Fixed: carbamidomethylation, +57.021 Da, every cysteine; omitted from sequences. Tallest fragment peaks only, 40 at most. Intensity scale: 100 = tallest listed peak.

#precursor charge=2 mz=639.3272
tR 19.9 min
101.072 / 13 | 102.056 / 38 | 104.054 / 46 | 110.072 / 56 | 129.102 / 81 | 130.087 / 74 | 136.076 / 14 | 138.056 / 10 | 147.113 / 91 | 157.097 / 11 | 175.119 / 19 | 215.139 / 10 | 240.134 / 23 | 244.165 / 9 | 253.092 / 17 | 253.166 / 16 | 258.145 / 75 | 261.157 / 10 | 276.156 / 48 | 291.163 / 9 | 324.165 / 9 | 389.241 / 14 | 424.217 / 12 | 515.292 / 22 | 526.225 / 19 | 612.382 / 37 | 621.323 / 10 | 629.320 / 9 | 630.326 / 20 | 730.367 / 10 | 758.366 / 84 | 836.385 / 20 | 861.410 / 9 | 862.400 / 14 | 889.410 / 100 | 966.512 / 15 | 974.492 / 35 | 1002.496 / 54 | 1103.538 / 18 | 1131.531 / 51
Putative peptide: LRETEEMLEK (confidence 0.99)
Molecular formula: C53H92N14O20S
Precursor mass error: +5.1 ppm
Cleavages seen: 5 of 9
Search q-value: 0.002
Observed mass: 1276.640 Da
Residues whose order the peaks leave open: L1-E5
Peak assignments:
m/z 102.056: Imm-E
m/z 104.054: Imm-M
m/z 129.102: y1-H2O
m/z 130.087: y1-NH3
m/z 147.113: y1
m/z 253.166: b2-NH3
m/z 258.145: y2-H2O
m/z 276.156: y2
m/z 389.241: y3
m/z 629.320: b5
m/z 630.326: precursor-H2O(2+)
m/z 758.366: b6
m/z 861.410: y7-H2O
m/z 889.410: b7
m/z 974.492: a8
m/z 1002.496: b8
m/z 1103.538: a9
m/z 1131.531: b9

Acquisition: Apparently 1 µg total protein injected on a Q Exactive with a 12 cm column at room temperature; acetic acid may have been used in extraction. The protein sample was treated with trypsin for digestion. Frag. method: HCD.